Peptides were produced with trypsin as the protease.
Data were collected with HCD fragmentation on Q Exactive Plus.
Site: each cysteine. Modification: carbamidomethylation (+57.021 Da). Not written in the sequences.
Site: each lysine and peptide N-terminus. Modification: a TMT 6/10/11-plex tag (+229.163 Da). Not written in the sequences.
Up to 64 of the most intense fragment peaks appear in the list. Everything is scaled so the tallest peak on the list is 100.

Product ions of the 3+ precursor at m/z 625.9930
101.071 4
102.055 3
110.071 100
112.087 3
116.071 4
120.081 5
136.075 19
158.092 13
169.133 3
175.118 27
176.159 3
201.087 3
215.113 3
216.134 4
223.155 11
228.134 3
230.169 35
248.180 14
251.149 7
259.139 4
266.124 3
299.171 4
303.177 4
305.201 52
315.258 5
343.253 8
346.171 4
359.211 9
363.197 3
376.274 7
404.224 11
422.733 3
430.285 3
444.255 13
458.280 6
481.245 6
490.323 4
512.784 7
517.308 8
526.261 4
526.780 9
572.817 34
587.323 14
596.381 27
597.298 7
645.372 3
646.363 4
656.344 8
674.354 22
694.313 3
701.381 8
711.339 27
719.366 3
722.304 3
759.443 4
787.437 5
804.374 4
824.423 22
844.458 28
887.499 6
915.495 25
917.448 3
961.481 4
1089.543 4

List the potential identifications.
EVESIGAHLNAYSTR
Conf.: very high, 99%

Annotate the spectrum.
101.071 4 none
102.055 3 imm E
110.071 100 imm H
112.087 3 imm R-NH3
116.071 4 none
120.081 5 none
136.075 19 imm Y
158.092 13 y1-NH3
169.133 3 none
175.118 27 y1
176.159 3 none
201.087 3 none
215.113 3 none
216.134 4 none
223.155 11 internal HL-CO
228.134 3 internal LN
230.169 35 intact tag
248.180 14 none
251.149 7 internal HL
259.139 4 y2-NH3
266.124 3 internal GAH
299.171 4 internal LNA
303.177 4 none
305.201 52 none
315.258 5 none
343.253 8 none
346.171 4 y3-NH3
359.211 9 b1
363.197 3 y3
376.274 7 none
404.224 11 none
422.733 3 none
430.285 3 a2
444.255 13 none
458.280 6 b2
481.245 6 y8++
490.323 4 none
512.784 7 none
517.308 8 none
526.261 4 y4
526.780 9 b8++
572.817 34 none
587.323 14 b3
596.381 27 none
597.298 7 y5
645.372 3 none
646.363 4 none
656.344 8 b4-H2O
674.354 22 b4
694.313 3 y6-NH3
701.381 8 none
711.339 27 y6
719.366 3 none
722.304 3 none
759.443 4 a5
787.437 5 b5
804.374 4 none
824.423 22 y7
844.458 28 b6
887.499 6 a7
915.495 25 b7
917.448 3 none
961.481 4 y8
1089.543 4 y10

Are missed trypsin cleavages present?
None were missed.